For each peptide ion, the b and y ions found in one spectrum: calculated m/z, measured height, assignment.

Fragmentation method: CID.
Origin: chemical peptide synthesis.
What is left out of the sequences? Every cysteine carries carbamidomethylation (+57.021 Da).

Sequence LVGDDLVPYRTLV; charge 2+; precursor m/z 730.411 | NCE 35
213.160	1	b_2+
231.170	1	y_2+
270.181	1	b_3+
332.218	1	y_3+
374.721	1	y_6++
385.208	2	b_4+
424.255	1	y_7++
488.319	2	y_4+
500.235	6	b_5+
538.311	1	y_9++
564.806	1	b_10++
613.319	12	b_6+
615.330	6	b_11++
624.335	1	y_11++
651.382	1	y_5+
671.872	25	b_12++
673.869	1	y_12++
712.388	35	b_7+
748.435	100	y_6+
809.440	1	b_8+
847.504	12	y_7+
960.588	3	y_8+
972.504	1	b_9+
1075.615	2	y_9+
1128.605	2	b_10+
1190.642	1	y_10+
1229.652	1	b_11+
1247.663	5	y_11+
1342.737	1	b_12+
1346.731	1	y_12+

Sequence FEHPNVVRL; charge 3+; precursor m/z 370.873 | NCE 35
132.102	3	y_1+
194.139	1	y_3++
207.592	1	b_3++
243.674	2	y_4++
256.119	1	b_4++
277.118	3	b_2+
288.203	2	y_2+
313.140	10	b_5++
349.221	100	y_6++
362.674	13	b_6++
387.271	16	y_3+
414.177	33	b_3+
417.751	13	y_7++
482.272	33	y_8++
486.340	7	y_4+
511.230	1	b_4+
600.383	3	y_5+
625.273	3	b_5+
697.436	4	y_6+
724.341	1	b_6+

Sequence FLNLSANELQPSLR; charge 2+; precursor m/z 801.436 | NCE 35
261.160	1	b_2+
288.203	1	y_2+
375.203	4	b_3+
375.235	4	y_3+
472.288	100	y_4+
478.762	1	y_8++
488.287	2	b_4+
514.280	1	y_9++
557.796	2	y_10++
575.319	2	b_5+
600.346	22	y_5+
614.338	1	y_11++
646.356	3	b_6+
671.360	4	y_12++
713.430	10	y_6+
727.902	1	y_13++
760.399	3	b_7+
842.473	5	y_7+
889.441	4	b_8+
956.516	11	y_8+
1002.525	10	b_9+
1027.553	9	y_9+
1114.585	20	y_10+
1130.584	58	b_10+
1227.637	3	b_11+
1227.669	3	y_11+
1314.669	1	b_12+
1341.712	1	y_12+
1427.753	3	b_13+
1454.796	1	y_13+

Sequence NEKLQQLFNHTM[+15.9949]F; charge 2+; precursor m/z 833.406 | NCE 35
244.093	1	b_2+
313.122	6	y_2+
371.198	1	b_6++
372.188	6	b_3+
414.169	12	y_3+
463.215	4	y_7++
485.272	25	b_4+
551.228	12	y_4+
591.274	1	y_9++
613.330	16	b_5+
626.825	3	b_10++
665.271	30	y_5+
677.349	16	b_11++
711.864	63	y_11++
741.389	30	b_6+
750.867	100	b_12++
776.385	24	y_12++
812.340	46	y_6+
854.473	26	b_7+
925.424	19	y_7+
1001.541	24	b_8+
1053.482	23	y_8+
1115.584	14	b_9+
1181.541	17	y_9+
1252.643	19	b_10+
1294.625	14	y_10+
1353.691	15	b_11+